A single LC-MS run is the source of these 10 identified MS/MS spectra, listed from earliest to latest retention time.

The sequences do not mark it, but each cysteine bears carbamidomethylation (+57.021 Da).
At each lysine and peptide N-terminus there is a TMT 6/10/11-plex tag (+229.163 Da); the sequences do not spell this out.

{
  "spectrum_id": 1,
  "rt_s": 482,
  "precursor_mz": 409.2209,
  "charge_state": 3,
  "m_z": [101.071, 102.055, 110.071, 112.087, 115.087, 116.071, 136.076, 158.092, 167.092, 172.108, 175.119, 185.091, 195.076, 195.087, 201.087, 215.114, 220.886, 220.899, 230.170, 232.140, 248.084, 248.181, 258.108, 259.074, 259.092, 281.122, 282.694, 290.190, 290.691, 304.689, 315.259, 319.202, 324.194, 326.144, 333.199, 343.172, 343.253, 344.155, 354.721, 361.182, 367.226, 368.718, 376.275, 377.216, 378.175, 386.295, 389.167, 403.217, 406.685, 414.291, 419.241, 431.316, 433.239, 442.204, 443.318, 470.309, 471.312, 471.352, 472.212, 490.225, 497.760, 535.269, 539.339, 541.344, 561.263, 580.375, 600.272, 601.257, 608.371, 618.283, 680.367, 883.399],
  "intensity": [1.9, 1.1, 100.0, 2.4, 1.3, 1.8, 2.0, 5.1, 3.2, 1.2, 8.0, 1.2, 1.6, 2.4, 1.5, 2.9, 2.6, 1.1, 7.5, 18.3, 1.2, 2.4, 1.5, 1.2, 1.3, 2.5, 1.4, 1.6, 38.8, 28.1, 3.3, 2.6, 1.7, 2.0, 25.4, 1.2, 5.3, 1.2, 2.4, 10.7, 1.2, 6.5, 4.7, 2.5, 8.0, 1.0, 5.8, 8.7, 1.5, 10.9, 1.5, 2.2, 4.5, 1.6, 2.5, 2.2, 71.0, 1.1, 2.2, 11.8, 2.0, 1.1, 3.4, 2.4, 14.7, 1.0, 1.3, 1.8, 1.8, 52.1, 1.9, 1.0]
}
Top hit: LAGHGAEEGR 0.99
Precursor error: -0.4 ppm; Matched intensity: 81%; Bonds covered: 9 of 9; Order taken from the database: none
What each peak is:
immonium H 110.071
b3 471.312
y6 618.283
b4^2 304.689
b5^2 333.199
y2 232.140
y5 561.263
y4 490.225
b2 414.291
y3 361.182
precursor-H2O^3 403.217
y1 175.119
y7^2 378.175
intact tag 230.170
b6^2 368.718
b1 343.253
y1-NH3 158.092
b7^2 433.239
a1 315.259
internal GH-CO 167.092
y2-NH3 215.114
a3 443.318
internal GH 195.087
immonium R-NH3 112.087
y4-H2O 472.212
b8^2 497.760
y6-NH3 601.257
b4 608.371
b5-H2O^2 324.194
y9^2 442.204
internal GAE 258.108
y8^2 406.685
internal AE 201.087
y6-H2O 600.272
internal EE 259.092
y3-H2O 343.172
y3-NH3 344.155
immonium E 102.055
y9 883.399
a2 386.295
a4 580.375

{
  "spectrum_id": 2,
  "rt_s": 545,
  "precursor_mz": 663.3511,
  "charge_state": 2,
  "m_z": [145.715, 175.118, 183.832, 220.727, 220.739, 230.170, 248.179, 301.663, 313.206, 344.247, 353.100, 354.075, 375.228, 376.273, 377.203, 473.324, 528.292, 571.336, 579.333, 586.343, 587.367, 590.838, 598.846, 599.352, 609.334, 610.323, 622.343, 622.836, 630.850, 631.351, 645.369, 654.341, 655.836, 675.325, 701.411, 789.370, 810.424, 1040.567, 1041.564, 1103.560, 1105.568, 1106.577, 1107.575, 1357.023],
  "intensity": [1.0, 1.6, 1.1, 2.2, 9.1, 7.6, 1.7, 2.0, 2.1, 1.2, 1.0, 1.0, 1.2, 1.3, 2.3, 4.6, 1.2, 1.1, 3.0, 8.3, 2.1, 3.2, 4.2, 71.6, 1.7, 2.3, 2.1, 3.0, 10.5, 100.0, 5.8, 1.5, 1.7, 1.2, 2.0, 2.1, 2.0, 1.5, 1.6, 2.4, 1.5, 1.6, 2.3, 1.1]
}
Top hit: M(ox)M(ox)TNNPK 0.90
Precursor error: -0.6 ppm; Matched intensity: 44%; Bonds covered: 5 of 6; Species: Oceanidesulfovibrio marinus; Order taken from the database: M2-T3
What each peak is:
precursor-CH4SO^2 631.351
intact tag 230.170
y2 473.324
b1 377.203
b5-CH4SO 789.370
y3 587.367
y4 701.411
precursor-H2O^2 654.341
y1 376.273
b4-CH4SO 675.325

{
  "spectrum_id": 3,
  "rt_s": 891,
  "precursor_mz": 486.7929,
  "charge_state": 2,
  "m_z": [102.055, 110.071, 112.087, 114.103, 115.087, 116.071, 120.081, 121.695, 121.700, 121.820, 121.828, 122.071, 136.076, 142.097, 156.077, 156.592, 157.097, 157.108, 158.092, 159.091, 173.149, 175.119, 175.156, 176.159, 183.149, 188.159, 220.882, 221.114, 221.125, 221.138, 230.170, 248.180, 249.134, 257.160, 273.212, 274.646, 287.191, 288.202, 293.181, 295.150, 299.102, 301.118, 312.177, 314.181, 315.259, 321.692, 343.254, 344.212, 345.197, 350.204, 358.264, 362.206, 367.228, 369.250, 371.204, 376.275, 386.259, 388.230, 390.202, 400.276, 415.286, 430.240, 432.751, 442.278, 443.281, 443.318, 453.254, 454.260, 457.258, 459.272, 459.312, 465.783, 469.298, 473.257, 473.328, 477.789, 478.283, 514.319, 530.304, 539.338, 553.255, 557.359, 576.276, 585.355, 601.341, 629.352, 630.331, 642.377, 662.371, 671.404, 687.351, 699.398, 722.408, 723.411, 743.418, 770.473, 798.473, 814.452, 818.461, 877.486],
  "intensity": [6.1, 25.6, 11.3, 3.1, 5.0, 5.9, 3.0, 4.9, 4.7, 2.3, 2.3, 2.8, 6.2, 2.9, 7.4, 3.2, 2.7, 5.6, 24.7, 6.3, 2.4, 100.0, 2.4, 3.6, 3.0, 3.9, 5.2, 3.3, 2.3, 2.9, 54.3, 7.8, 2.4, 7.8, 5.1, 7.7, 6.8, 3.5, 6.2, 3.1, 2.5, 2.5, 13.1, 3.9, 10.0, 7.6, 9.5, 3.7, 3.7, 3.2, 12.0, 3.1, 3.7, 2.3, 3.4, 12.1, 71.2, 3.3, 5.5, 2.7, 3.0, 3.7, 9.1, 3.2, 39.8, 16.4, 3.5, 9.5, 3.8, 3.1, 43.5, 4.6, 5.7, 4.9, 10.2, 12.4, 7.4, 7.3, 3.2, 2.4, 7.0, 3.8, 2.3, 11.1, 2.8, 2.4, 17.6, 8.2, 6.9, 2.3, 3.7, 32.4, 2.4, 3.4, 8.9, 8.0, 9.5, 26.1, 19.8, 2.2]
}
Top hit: LGNAGGVR 0.99
Precursor error: -0.3 ppm; Matched intensity: 39%; Bonds covered: 7 of 7; Order taken from the database: none
What each peak is:
y1 175.119
intact tag 230.170
b6 699.398
y1-NH3 158.092
y7 630.331
precursor-H2O^2 477.789
immonium R-NH3 112.087
b4 585.355
a1 315.259
b7 798.473
b1 343.254
b5 642.377
a7 770.473
y2-NH3 257.160
precursor-NH3^2 478.283
b3 514.319
y1-H2O 157.108
y3-NH3 314.181
a4 557.359
y4-NH3 371.204
y4 388.230
y5 459.272
b2 400.276
a6 671.404

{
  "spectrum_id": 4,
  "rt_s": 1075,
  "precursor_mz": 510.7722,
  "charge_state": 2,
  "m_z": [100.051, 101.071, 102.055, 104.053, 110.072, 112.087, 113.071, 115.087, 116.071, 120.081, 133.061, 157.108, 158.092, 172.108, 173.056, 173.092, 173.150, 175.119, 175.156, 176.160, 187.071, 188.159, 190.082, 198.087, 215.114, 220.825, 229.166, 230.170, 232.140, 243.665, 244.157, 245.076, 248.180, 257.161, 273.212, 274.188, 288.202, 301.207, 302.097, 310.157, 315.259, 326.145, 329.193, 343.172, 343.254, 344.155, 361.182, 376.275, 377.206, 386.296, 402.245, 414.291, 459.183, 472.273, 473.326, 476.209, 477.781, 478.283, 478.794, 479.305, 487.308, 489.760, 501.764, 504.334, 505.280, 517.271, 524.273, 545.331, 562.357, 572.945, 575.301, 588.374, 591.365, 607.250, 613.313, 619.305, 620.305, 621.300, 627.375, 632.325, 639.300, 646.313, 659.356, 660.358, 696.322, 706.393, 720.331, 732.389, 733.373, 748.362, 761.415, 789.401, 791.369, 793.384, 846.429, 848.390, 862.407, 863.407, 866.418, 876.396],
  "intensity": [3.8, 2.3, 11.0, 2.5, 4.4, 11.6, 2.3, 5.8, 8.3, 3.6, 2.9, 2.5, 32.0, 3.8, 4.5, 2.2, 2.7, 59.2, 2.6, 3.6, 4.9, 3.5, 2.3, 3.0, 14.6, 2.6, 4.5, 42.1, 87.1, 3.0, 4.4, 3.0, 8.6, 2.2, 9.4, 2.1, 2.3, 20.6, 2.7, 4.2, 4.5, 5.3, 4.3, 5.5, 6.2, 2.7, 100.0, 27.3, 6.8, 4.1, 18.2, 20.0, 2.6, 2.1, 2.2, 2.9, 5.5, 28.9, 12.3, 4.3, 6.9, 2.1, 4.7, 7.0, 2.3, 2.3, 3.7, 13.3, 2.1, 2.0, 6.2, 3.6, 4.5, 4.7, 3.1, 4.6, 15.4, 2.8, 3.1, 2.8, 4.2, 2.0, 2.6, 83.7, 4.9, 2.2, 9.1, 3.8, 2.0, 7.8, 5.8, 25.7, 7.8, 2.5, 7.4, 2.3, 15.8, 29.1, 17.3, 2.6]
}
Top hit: ALMDEGR 0.99
Precursor error: +2.5 ppm; Matched intensity: 59%; Bonds covered: 6 of 6; Order taken from the database: none
What each peak is:
y3 361.182
y2 232.140
b4 660.358
y1 175.119
intact tag 230.170
y1-NH3 158.092
b5 789.401
b1 301.207
b2 414.291
y2-NH3 215.114
b3 545.331
immonium R-NH3 112.087
immonium E 102.055
a1 273.212
y6 720.331
b6 846.429
y3-H2O 343.172
internal EG 187.071
y5 607.250
precursor-H2O^2 501.764
a2 386.296
internal DE 245.076
y4 476.209
internal DEG 302.097
y3-NH3 344.155
y4-NH3 459.183
y1-H2O 157.108
immonium M 104.053
Probably mixed in: M(ox)FDGEDSQK (3+), giving y1 376.275, y2 504.334, b2 524.273, y3 591.365, b3 639.300, b4 696.322, y4 706.393

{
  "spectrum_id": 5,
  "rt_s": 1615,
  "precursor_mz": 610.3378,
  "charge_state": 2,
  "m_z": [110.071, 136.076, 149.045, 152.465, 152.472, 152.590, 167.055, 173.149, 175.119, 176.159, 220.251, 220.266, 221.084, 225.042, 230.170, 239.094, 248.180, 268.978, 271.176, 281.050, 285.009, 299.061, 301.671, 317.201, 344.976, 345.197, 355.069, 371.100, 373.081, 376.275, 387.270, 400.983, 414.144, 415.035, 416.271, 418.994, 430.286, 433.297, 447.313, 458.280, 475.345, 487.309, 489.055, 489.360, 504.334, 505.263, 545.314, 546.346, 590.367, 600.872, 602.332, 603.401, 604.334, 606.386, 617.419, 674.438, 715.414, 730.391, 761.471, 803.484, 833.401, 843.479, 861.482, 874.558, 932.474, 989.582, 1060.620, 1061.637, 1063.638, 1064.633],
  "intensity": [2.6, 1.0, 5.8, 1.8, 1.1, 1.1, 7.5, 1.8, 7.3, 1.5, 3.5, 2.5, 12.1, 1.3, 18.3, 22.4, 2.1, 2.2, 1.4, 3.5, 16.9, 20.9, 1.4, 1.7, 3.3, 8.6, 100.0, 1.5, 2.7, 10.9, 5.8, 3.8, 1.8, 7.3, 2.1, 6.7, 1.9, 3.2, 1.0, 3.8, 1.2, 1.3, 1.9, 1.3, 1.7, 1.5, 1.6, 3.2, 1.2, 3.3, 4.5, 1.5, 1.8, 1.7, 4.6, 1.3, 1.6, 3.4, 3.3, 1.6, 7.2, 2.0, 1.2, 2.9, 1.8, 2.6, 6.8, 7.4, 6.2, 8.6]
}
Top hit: GSMVNDVIR 0.90
Precursor error: +1.4 ppm; Matched intensity: 12%; Bonds covered: 5 of 8; Order taken from the database: G1-M3, N5-D6
What each peak is:
intact tag 230.170
y1 175.119
b6 833.401
y3 387.270
b4 604.334
b7 932.474
y6 715.414
b3 505.263
y2-NH3 271.176
Probably mixed in: DISANIK (2+), giving y1 376.275, b2 458.280, y2 489.360, b3 545.314, y3 603.401, y4 674.438, b5 730.391, y5 761.471, b6 843.479, y6 874.558

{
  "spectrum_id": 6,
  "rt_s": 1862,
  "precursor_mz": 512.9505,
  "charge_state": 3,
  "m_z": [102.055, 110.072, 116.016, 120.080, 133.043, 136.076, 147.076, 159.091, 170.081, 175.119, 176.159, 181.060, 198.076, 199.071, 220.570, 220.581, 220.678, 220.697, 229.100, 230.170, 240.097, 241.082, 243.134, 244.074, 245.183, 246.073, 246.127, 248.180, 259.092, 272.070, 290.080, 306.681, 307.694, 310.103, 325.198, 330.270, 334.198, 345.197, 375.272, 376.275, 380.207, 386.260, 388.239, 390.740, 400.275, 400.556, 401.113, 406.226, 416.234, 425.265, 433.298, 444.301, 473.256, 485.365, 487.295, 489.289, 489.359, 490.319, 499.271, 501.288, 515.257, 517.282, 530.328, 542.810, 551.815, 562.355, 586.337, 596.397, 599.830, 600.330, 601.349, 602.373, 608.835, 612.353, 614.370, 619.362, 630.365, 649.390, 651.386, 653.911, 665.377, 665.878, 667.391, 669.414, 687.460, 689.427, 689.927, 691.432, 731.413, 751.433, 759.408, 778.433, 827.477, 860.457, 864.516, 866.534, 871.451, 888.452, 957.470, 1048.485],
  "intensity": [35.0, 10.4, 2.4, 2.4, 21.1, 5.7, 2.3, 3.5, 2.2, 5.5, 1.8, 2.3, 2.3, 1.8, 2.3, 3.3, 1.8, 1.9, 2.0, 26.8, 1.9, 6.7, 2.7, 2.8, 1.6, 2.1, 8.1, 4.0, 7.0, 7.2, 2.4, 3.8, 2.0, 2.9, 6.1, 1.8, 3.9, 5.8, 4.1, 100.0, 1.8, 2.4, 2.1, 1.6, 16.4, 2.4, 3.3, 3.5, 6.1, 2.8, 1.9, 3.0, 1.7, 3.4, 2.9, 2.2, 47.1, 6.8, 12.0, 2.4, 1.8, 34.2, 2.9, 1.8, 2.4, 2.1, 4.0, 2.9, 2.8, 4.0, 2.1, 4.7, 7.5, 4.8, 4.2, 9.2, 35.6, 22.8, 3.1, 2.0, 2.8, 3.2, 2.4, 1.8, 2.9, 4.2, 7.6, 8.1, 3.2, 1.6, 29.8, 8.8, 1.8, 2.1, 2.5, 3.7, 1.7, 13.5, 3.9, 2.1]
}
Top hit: DATLEECLK 0.99
Precursor error: +1.7 ppm; Matched intensity: 65%; Bonds covered: 8 of 8; Species: Oceanidesulfovibrio marinus; Order taken from the database: none
What each peak is:
y1 376.275
y2 489.359
b4 630.365
immonium E 102.055
b3 517.282
b5 759.408
intact tag 230.170
y3 649.390
immonium C(cam) 133.043
b6 888.452
b3-H2O 499.271
y4 778.433
internal EC-H2O 272.070
internal EE 259.092
internal EE-H2O 241.082
b2 416.234
y3^2 325.198
b1 345.197
b4-H2O 612.353
a4 602.373
a5 731.413
internal LE 243.134
internal EC 290.080
a3 489.289
a2 388.239
a6 860.457
b7 1048.485
y2^2 245.183

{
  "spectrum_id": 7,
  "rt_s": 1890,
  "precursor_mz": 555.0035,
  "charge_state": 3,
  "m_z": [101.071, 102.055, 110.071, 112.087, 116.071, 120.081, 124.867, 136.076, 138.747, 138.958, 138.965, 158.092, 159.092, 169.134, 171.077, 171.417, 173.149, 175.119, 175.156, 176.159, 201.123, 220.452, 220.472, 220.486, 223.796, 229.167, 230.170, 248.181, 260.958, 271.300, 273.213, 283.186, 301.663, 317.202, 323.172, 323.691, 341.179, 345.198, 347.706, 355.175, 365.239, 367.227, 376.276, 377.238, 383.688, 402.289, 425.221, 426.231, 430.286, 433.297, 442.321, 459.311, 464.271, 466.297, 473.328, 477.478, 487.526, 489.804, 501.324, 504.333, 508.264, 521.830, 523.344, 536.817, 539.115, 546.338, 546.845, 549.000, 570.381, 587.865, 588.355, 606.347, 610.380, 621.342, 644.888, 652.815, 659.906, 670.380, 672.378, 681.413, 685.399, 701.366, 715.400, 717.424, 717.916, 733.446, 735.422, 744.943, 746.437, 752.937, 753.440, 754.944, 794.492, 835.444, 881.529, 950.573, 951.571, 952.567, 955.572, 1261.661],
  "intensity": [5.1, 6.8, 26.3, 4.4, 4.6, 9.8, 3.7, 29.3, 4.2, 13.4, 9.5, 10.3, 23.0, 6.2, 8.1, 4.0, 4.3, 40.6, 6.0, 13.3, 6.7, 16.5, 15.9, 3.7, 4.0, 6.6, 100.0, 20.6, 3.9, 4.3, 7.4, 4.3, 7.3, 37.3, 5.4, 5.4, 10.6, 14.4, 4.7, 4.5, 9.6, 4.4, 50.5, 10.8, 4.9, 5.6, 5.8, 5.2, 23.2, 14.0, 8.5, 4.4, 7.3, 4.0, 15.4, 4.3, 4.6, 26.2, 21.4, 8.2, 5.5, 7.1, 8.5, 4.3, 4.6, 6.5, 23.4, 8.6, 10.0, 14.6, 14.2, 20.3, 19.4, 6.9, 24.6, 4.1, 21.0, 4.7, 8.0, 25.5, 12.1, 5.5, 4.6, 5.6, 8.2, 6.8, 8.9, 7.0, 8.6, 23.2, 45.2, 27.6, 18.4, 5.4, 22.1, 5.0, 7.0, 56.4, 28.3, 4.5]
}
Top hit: DYLKPVNLSR 0.99
Precursor error: +1.0 ppm; Matched intensity: 29%; Bonds covered: 8 of 9; Species: Oceanidesulfovibrio marinus; Order taken from the database: L8-S9
What each peak is:
intact tag 230.170
y1 175.119
a1 317.202
immonium Y 136.076
b4^2 489.804
b7^2 644.888
y9^2 659.906
b6^2 587.865
b1 345.198
y5 588.355
y6 685.399
y1-NH3 158.092
precursor-H2O^3 549.000
y7^2 521.830
b9^2 744.943
b3 621.342
b2 508.264
immonium R-NH3 112.087

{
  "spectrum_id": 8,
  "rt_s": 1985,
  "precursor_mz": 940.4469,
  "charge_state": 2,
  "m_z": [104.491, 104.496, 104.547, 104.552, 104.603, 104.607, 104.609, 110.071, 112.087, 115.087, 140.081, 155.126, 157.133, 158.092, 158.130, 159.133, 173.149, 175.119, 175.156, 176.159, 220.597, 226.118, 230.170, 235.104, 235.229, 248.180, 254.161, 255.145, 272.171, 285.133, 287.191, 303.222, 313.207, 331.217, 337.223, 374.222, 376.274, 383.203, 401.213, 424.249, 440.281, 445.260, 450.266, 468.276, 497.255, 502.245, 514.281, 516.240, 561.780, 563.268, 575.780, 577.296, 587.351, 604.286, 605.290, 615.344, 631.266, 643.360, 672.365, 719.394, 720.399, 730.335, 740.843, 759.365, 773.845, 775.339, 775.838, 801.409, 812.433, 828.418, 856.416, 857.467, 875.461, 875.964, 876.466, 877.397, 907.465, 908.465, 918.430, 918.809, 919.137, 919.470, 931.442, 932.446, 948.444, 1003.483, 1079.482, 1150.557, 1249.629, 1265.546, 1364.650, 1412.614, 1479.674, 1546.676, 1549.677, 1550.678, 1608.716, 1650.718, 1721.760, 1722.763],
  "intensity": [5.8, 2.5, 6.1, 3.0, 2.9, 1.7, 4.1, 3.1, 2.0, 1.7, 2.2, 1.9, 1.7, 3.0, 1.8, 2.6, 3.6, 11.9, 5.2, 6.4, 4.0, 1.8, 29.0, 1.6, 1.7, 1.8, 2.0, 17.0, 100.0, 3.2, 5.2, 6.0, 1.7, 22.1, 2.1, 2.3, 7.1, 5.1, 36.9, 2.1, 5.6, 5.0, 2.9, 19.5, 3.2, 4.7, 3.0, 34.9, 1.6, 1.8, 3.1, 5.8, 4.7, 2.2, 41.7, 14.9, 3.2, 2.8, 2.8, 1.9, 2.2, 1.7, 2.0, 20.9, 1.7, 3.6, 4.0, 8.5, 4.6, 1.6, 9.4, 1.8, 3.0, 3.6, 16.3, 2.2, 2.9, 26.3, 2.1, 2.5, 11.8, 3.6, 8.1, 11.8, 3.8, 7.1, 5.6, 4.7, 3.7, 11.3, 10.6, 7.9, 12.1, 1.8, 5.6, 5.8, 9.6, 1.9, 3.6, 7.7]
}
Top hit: THFGEMAFVDDEPR 0.99
Precursor error: +1.0 ppm; Matched intensity: 62%; Bonds covered: 13 of 13; Species: Oceanidesulfovibrio marinus; Order taken from the database: none
What each peak is:
y2 272.171
y3 401.213
y4 516.240
intact tag 230.170
b1 331.217
b2 468.276
y2-NH3 255.145
b3 615.344
b11 1479.674
y1 175.119
b6 932.446
y11 1265.546
b10 1364.650
b12 1608.716
b5 801.409
precursor-H2O^2 931.442
y12 1412.614
b7 1003.483
a1 303.222
y13 13C 1550.678
a2 440.281
y13 1549.677
y9 1079.482
y3-H2O 383.203
b8 1150.557
b7^2 502.245
a3 587.351
y13^2 13C 775.838
y8 948.444
b9 1249.629
y13^2 775.339
internal HF 285.133
y5 631.266
immonium H 110.071
b8^2 575.780
y1-NH3 158.092
b2-H2O 450.266
b4 672.365
y7 877.397
immonium R-NH3 112.087
y2-H2O 254.161
y6 730.335

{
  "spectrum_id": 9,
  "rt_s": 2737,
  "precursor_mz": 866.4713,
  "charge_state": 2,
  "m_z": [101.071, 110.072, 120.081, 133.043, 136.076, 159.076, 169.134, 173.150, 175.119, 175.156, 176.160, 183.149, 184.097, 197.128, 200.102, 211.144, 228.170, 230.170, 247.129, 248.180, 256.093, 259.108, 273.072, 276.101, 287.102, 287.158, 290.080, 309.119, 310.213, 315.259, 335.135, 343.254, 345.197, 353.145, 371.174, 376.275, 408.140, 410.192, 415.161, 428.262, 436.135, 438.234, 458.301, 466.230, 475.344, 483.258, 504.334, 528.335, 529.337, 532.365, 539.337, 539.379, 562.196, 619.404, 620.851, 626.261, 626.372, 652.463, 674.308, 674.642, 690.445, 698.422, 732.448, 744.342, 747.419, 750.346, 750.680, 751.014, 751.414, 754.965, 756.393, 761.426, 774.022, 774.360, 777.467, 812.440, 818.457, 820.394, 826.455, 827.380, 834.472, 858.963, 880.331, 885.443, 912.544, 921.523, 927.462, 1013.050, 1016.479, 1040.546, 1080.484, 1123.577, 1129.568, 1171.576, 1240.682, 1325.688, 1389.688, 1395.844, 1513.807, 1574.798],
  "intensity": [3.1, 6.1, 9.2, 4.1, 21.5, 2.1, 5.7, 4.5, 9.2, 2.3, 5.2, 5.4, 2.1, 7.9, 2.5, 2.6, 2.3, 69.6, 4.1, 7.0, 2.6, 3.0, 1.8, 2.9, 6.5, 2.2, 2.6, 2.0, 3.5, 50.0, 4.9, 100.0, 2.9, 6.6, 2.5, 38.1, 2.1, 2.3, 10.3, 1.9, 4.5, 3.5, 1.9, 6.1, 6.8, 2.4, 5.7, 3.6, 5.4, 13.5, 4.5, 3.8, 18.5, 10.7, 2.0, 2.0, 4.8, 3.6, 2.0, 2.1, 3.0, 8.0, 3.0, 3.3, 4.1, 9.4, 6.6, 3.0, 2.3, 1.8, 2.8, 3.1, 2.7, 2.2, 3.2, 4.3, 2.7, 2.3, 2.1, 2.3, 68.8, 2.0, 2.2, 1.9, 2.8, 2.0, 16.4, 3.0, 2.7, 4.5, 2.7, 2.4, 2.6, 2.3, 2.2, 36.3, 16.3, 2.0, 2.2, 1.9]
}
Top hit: IPVIMEAQEVM(ox)AR 0.99
Precursor error: +1.1 ppm; Matched intensity: 49%; Bonds covered: 6 of 12; Species: Oceanidesulfovibrio marinus; Order taken from the database: P2-V3, M5-E6, A7-E9, V10-A12
What each peak is:
b1 343.254
intact tag 230.170
precursor-CH4SO^2 834.472
a1 315.259
y12-CH4SO 1325.688
y12 1389.688
y1 175.119
b3 539.379
b4 652.463
internal PVI 310.213
immonium Q 101.071
b6 912.544
y9-CH4SO 1016.479
y9 1080.484
y10-CH4SO 1129.568
y7 820.394
b9 1240.682
y8-CH4SO 885.443
y4-CH4SO 428.262

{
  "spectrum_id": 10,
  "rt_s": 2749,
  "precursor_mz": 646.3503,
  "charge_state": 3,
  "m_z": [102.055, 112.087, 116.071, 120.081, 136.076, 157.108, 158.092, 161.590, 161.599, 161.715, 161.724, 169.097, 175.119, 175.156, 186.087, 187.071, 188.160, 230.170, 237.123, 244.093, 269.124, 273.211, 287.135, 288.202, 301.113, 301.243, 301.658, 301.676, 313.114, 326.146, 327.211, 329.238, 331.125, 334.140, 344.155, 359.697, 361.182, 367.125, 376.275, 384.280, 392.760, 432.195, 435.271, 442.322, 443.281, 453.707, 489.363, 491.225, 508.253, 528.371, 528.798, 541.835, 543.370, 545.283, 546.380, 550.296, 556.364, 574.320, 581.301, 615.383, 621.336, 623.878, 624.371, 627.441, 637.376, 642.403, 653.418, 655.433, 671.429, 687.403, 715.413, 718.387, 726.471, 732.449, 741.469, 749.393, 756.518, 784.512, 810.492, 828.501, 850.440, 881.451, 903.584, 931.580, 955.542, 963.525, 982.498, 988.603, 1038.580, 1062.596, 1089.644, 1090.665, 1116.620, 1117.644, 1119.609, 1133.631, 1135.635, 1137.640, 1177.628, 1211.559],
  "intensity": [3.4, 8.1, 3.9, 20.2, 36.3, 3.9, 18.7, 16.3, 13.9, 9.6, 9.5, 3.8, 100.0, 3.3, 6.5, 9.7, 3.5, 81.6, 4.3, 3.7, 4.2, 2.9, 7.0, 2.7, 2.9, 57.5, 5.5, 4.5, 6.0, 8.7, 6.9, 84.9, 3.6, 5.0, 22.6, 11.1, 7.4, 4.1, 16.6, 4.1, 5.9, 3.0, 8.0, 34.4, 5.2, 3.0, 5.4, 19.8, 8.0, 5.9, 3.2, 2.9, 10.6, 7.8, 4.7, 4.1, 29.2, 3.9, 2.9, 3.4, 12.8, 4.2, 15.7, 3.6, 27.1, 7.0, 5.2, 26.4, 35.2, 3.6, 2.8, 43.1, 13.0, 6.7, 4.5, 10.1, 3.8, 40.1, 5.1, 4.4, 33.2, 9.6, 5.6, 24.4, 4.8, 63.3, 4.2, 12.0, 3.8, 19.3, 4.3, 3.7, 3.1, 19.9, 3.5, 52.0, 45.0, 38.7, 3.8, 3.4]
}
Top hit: VGGIVANDTYPADFIR 0.99
Precursor error: +1.7 ppm; Matched intensity: 43%; Bonds covered: 13 of 15; Species: Oceanidesulfovibrio marinus; Order taken from the database: N7-D8
What each peak is:
y1 175.119
b1 329.238
intact tag 230.170
a1 301.243
y6 718.387
immonium Y 136.076
b4 556.364
b5 655.433
immonium F 120.081
y1-NH3 158.092
b6 726.471
y5 621.336
y6^2 359.697
y7 881.451
immonium R-NH3 112.087
y3 435.271
internal NDT-H2O 313.114
a4 528.371
b3 443.281
internal ADF 334.140
b8 955.542
y8 982.498
y4 550.296
y1-H2O 157.108
b9-H2O 1038.580
a5 627.441
internal NDT 331.125
y10 1211.559
internal AND 301.113
y2 288.202
Probably mixed in: VITQLFGER (2+), giving y3 361.182, b2 442.322, y4 508.253, b3 543.370, b4 671.429, y6 749.393, b5 784.512, y7 850.440, b6 931.580, y8 963.525, b7 988.603, b8 1117.644

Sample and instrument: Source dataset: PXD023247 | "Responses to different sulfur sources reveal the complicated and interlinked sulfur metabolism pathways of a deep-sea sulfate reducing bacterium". Species of origin: Oceanidesulfovibrio marinus. Conditions of this sample: run type: fraction series; strain: CS1; material: cells. The digest was prepared with trypsin. Instrument: Q Exactive Plus; fragmentation: HCD.